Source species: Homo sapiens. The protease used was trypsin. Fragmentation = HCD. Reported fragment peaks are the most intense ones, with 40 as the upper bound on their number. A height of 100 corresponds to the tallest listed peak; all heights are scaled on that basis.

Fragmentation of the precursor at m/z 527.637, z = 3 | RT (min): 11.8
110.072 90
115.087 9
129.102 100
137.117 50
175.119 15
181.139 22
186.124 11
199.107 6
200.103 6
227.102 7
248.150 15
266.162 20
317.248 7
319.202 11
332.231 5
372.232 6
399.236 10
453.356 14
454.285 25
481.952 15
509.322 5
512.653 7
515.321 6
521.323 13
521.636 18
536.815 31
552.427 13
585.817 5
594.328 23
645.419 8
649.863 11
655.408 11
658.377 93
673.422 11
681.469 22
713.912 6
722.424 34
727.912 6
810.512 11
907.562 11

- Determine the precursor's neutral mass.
  M = (m/z − 1.00728) × 3 = 1579.889 Da.

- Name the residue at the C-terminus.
  R, that is, arginine.

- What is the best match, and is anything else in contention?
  {"HKKDISENKRAVR": "firm"}

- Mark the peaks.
  - 175.12: y1
- 372.23: y6^2
- 536.82: y9^2
- 594.33: y10^2
- 658.38: y11^2
- 722.42: y12^2
- 481.95: y12^3
- 266.16: b2
- 585.82: y10-NH3^2
- 649.86: y11-NH3^2
- 713.91: y12-NH3^2
- 248.15: b2-H2O
- 521.64: precursor-H2O^3
- 110.07: Imm-H